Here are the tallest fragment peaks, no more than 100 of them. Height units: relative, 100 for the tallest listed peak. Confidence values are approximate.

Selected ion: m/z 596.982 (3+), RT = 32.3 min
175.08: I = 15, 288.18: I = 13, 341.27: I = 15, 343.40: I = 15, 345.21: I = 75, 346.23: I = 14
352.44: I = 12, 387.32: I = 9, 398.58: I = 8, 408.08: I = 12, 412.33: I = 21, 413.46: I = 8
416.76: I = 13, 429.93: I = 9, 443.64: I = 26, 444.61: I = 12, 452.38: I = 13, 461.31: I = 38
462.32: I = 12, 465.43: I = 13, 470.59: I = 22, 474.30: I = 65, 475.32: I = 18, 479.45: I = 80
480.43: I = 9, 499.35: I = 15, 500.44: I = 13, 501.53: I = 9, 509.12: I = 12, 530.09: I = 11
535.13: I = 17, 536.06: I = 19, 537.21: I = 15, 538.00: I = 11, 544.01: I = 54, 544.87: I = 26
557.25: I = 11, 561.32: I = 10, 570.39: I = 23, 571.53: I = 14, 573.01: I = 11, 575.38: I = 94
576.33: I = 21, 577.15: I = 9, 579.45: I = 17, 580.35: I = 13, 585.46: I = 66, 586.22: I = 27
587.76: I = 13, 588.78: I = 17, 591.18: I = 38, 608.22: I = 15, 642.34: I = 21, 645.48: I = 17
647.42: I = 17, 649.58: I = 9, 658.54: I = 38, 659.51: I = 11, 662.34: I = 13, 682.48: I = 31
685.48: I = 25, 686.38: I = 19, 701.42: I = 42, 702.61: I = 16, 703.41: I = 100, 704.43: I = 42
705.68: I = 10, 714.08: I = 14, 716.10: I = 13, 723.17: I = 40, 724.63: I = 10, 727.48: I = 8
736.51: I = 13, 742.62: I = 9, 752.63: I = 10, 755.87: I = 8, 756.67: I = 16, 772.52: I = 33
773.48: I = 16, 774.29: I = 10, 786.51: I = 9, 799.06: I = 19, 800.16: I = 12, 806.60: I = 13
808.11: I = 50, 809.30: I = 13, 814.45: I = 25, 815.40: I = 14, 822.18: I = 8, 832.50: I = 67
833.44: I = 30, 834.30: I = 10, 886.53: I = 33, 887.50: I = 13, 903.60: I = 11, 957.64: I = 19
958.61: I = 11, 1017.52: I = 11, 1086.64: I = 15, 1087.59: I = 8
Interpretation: KVIASAMANAEQTEGLR (99%)
Modifications: none | Formula: C74H129N23O26S | Calculated monoisotopic mass: 1787.9200 Da | Intensity explained: 55% | Cleavages seen: 13 of 16 | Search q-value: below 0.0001 | Protein match: Large ribosomal subunit protein uL22 (rplV, U1G9Q9) | Species: Cutibacterium granulosum | Observed mass: 1787.924 Da
Fragment annotation:
  703.41 y6
  575.38 y5
  479.45 b10 2+
  345.21 y3
  832.50 y7
  474.30 y4
  544.01 b11 2+
  808.11 b16 2+
  701.42 b7
  704.43 y6 isotope
  723.17 b14 2+
  658.54 b13 2+
  591.18 precursor-H2O 3+
  772.52 b8
  886.53 b9
  833.44 y7 isotope
  814.45 y7-H2O
  570.39 b6
  576.33 y5 isotope
  412.33 b4
  957.64 b10
  475.32 y4 isotope
  773.48 b8 isotope
  702.61 b7 isotope
  1086.64 b11
  341.27 b3
  499.35 b5
  175.08 y1
  452.38 y8 2+
  887.50 b9 isotope
  288.18 y2 or y5 2+
  1017.52 y9
  958.61 b10 isotope
  1087.59 b11 isotope
  822.18 y16-H2O 2+

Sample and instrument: Sample source (organism): Cutibacterium granulosum DSM 20700. Digestion: trypsin. Measured on Orbitrap Fusion Lumos (CID). Fragment m/z values are accurate only to about 0.5.